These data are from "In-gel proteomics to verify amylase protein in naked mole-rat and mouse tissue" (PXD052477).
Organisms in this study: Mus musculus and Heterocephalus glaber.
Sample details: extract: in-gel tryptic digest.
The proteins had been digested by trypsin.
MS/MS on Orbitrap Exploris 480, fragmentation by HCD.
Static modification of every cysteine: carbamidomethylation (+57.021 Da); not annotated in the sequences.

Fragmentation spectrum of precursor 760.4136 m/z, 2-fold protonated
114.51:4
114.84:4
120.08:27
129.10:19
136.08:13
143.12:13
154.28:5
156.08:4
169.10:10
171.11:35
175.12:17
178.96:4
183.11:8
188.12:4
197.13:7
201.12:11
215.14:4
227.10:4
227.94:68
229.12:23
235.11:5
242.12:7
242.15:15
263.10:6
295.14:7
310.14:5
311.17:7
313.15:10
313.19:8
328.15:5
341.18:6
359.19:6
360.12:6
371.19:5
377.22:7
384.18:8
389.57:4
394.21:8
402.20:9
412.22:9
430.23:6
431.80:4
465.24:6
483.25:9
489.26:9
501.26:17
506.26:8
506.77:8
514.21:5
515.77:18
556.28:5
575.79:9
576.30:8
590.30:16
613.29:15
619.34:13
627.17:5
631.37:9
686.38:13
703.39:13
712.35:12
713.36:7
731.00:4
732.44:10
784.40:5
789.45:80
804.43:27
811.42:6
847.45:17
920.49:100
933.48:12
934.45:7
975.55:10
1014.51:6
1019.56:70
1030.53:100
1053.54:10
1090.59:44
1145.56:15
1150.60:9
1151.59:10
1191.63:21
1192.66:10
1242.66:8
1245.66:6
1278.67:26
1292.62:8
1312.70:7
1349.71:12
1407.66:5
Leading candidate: VAASTAVMGLIETTR, probability 0.99
Mass error: +3.3 ppm; Explained intensity: 40%; Bonds covered: 11 of 14; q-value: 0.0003; Measured neutral mass: 1518.813 Da
Marked peaks: 143.12 (a2) | 171.11 (b2) | 175.12 (y1) | 242.15 (b3) | 311.17 (b4-H2O) | 377.22 (y3) | 412.22 (b5-H2O) | 430.23 (b5) | 483.25 (b6-H2O) | 501.26 (b6) | 506.26 (y4) | 619.34 (y5) | 713.36 (b8-H2O) | 789.45 (y7) | 920.49 (y8) | 1019.56 (y9) | 1090.59 (y10) | 1191.63 (y11) | 1278.67 (y12) | 1349.71 (y13)
Apparently also in the isolation window: LDFDPETITWQR [z=2] - 229.12 (b2) | 489.26 (y3) | 590.30 (y4) | 703.39 (y5) | 804.43 (y6) | 933.48 (y7) | 1030.53 (y8) | 1145.56 (y9) | 1292.62 (y10) | 1407.66 (y11)